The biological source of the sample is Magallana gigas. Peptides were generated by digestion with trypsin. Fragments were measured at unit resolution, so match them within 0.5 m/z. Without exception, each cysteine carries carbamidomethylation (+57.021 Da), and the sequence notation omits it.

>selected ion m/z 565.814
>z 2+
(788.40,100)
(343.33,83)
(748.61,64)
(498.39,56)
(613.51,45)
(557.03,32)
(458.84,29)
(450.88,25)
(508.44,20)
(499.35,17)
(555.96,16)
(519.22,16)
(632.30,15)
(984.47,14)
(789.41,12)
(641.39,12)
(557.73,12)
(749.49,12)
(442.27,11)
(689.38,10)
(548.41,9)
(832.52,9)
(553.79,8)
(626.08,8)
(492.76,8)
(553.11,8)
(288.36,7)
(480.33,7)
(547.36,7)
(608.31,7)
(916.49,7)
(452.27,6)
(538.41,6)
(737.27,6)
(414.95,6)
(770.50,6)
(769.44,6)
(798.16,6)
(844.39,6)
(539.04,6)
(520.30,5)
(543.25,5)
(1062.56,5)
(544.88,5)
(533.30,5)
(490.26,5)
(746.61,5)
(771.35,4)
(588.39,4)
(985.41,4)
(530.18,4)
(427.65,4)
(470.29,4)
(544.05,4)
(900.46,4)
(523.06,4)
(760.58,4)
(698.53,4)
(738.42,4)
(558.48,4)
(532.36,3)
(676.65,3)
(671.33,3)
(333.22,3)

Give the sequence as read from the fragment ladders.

At charge 2+, a precursor m/z of 565.814 gives a neutral mass of 1129.613 Da.

From a start of water plus a proton (19.018), the y ions read from the C-terminal end:
y? 343.33: +324.31 = residues left unassigned
y? 442.27: +98.94 = V
y? 499.35: +57.08 = G
y? 641.39: +142.04 = a mass that would fit A + A
y? 769.44: +128.05 = K/Q
y? 916.49: +147.05 = F
Interval from the last y ion to the full peptide (MH+): 214.13 = possibly D + V, or L/I + T

With a proton (1.007) as the starting point, the b ladder from the N-terminus reads:
b? 490.26: +489.25 = residues left unassigned
b? 632.30: +142.04 = a mass that would fit A + A
b? 689.38: +57.08 = G
b? 788.40: +99.02 = V
b? 984.47: +196.07 = possibly P + V
Last b ion to whole peptide (MH+, less water): 128.14 = K/Q

These steps get as far as <214.13>F(K/Q)<142.04>GV<196.07>(K/Q), leaving the gaps open.

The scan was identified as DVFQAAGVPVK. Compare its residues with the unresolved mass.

The gap of 214.13 is DV, calculated 214.095.
The gap of 142.04 is AA, calculated 142.074.
The gap of 196.07 is PV, calculated 196.121.
The peptide's calculated mass is 1129.613 Da.

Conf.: very high, 99%
Ion assignments: 343.33 -> y3, 442.27 -> y4, 458.84 -> y9 2+, 490.26 -> b4, 499.35 -> y5, 508.44 -> y10 2+, 533.30 -> a5, 543.25 -> b5-H2O, 557.03 -> parent-H2O 2+, 632.30 -> b6, 641.39 -> y7, 671.33 -> b7-H2O, 689.38 -> b7, 769.44 -> y8, 788.40 -> b8, 789.41 -> b8 13C, 916.49 -> y9, 984.47 -> b10, 985.41 -> b10 13C